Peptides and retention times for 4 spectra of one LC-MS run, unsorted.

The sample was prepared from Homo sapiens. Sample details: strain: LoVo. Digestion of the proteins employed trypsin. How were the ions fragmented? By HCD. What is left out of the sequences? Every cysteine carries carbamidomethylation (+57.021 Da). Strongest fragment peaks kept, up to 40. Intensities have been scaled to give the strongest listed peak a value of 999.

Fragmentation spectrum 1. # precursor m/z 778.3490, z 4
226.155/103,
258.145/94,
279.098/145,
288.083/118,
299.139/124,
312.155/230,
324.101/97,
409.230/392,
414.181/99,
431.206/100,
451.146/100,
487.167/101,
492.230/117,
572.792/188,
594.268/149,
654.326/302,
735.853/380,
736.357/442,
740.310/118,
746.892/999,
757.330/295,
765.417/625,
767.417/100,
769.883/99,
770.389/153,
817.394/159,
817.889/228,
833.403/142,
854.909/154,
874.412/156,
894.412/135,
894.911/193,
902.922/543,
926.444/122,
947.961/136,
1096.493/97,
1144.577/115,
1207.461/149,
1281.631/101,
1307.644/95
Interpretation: [+43.0058]-KVCYYYDGDVGNYYYGQGHPMKPHR
Reliability: confident, 99%
Annotation: 765.417 y6, 902.922 y15++, 736.357 y12++ iso1, 409.230 y3, 735.853 y12++, 654.326 y11++, 757.330 b5, 817.889 y13++ iso1, 894.911 y15-NH3++ iso1, 572.792 y10++, 817.394 y13++, 874.412 y14++, 1207.461 b9, 594.268 b4, 279.098 int YD, 894.412 y15-NH3++, 740.310 b5-NH3, 288.083 int DGD, 1144.577 y10, 226.155 int KP, 487.167 int CYY, 451.146 int YDGD, 431.206 b3, 414.181 b3-NH3, 324.101 int CY, 1307.644 y11
Elution time: 86.5 minutes

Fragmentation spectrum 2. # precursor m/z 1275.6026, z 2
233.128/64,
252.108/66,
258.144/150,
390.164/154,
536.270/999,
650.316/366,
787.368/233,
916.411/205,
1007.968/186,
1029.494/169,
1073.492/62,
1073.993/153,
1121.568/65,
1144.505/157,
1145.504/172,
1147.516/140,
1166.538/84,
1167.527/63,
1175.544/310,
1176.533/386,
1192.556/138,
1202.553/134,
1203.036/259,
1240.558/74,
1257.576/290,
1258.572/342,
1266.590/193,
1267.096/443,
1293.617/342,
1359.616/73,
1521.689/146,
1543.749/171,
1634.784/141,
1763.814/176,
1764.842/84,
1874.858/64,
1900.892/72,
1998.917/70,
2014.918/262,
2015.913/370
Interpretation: TVGFGTNNSEHITYLEHNPYEK
Reliability: confident, 99%
Annotation: 536.270 y4, 1267.096 precursor-NH3++, 2015.913 b18 iso1, 650.316 y5, 1293.617 y10, 1258.572 b12 iso1, 1175.544 y20++, 1257.576 b12, 2014.918 b18, 787.368 y6, 916.411 y7, 1266.590 precursor-H2O++, 1007.968 b18++, 1763.814 b16, 1145.504 b11 iso1, 1543.749 y12, 1029.494 y8, 1144.505 b11, 390.164 int PYE, 1073.993 y18++ iso1, 258.144 b3, 1521.689 b14, 1634.784 b15, 1192.556 y9, 1202.553 b21++, 1166.538 y20-H2O++, 1240.558 b12-NH3, 1900.892 b17, 252.108 int HN, 1073.492 y18++
Elution time: 95.7 minutes

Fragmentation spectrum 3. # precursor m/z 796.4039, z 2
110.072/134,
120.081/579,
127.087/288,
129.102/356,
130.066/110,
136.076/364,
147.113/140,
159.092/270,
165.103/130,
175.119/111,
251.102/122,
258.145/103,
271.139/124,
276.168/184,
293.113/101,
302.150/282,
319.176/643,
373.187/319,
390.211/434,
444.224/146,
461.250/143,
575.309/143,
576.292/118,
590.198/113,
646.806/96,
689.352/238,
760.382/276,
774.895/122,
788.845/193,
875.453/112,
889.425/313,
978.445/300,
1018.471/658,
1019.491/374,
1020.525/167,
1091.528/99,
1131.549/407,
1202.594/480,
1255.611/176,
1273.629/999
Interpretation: [+43.0058]-FKAALEEANGEIEK
Reliability: confident, 99%
Annotation: 1273.629 y12, 1018.471 y9, 319.176 b2, 120.081 imm(F), 1202.594 y11, 390.211 b3, 1131.549 y10, 129.102 y1-H2O, 373.187 b3-NH3, 889.425 y8, 302.150 b2-NH3, 760.382 y7, 689.352 y6, 1255.611 y12-H2O, 444.224 b4-NH3, 461.250 b4, 575.309 y5, 147.113 y1, 258.145 y2-H2O
Elution time: 80.8 minutes

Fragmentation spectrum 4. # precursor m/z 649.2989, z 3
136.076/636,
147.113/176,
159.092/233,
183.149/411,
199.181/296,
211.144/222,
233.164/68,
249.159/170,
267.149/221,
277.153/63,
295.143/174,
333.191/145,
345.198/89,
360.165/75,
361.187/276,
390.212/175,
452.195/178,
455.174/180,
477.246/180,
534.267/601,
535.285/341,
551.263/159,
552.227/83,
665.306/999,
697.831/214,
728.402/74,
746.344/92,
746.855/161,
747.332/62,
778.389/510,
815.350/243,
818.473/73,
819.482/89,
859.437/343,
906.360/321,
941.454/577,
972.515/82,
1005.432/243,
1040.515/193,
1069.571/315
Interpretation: FFCPPPCVYLMGSGWK
Reliability: confident, 99%
Annotation: 665.306 y6, 136.076 imm(Y), 534.267 y5, 941.454 y8, 778.389 y7, 906.360 b7, 1005.432 b8, 159.092 imm(W), 267.149 a2, 697.831 y12++, 1040.515 y9, 477.246 y4, 455.174 b3, 452.195 int CPPP, 147.113 y1, 390.212 y3, 295.143 b2, 249.159 int YL-CO, 551.263 int PPPCV, 333.191 y2, 552.227 b4, 277.153 int YL
Elution time: 212.7 minutes